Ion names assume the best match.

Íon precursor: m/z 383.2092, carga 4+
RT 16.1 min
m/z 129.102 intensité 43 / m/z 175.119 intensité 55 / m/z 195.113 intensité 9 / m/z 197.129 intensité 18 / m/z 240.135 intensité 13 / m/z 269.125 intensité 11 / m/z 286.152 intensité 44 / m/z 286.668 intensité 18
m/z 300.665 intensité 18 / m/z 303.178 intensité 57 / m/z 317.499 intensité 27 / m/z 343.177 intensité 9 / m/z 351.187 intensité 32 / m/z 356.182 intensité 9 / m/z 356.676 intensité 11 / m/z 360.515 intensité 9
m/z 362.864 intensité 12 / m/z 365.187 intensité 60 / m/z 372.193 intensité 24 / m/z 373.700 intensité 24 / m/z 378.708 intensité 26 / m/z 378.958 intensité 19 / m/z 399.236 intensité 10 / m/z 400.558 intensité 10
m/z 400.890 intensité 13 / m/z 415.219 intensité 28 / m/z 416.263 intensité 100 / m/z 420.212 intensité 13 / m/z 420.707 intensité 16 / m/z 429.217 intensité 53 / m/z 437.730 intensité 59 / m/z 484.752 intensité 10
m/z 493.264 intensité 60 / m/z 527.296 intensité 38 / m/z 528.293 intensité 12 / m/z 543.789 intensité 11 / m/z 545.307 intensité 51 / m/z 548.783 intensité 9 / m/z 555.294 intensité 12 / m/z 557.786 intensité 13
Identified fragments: 175.12 = y1 +R, 303.18 = y2 +Q, 416.26 = y3 +L, 545.31 = y4 +E, 300.67 = b5 2+, 365.19 = b6 2+ +E, 429.22 = b7 2+ +Q, 493.26 = b8 2+ +K, 557.79 = b9 2+ +E, 372.19 = b9 3+, 286.15 = y2-NH3, 399.24 = y3-NH3, 527.30 = y4-H2O, 356.18 = b6-H2O 2+, 356.68 = b6-NH3 2+, 420.21 = b7-H2O 2+, 420.71 = b7-NH3 2+, 484.75 = b8-NH3 2+, 548.78 = b9-H2O 2+, 378.71 = parent-H2O 4+, 378.96 = parent-NH3 4+
Assignment: GTRREEQKELQR (99%)
Formula: C61H108N24O22
Calculated mass: 1528.8070 Da
Error: +0.5 ppm
Explained intensity: 65%
Backbone bonds with an ion: 7 of 11
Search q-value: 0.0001
Measured neutral mass: 1528.808 Da

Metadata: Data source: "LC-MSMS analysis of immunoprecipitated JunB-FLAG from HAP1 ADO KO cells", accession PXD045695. Sample source (organism): Homo sapiens. Flag-Trap immunoprecipitation of JUNB-FLAG, on-bead reduction (DTT), alkylation (chloroacetamide), overnight Arg-C digestion, C18 desalting; nanoLC (Ultimate 3000, EASY-spray) coupled to Orbitrap Eclipse, label-free DDA. Sample details: strain: HAP1; material: cells; genotype: ADO knockout, transfected with JUNB-FLAG plasmid; health: chronic myelogenous leukemia derived cell line; treatment: non-targeting control siRNA; dose: 25 nM siRNA; medium: IMDM; extract: JUNB-FLAG immunoprecipitation (Flag-Trap), Arg-C digest. Instrument: Orbitrap Eclipse (fragmentation by HCD).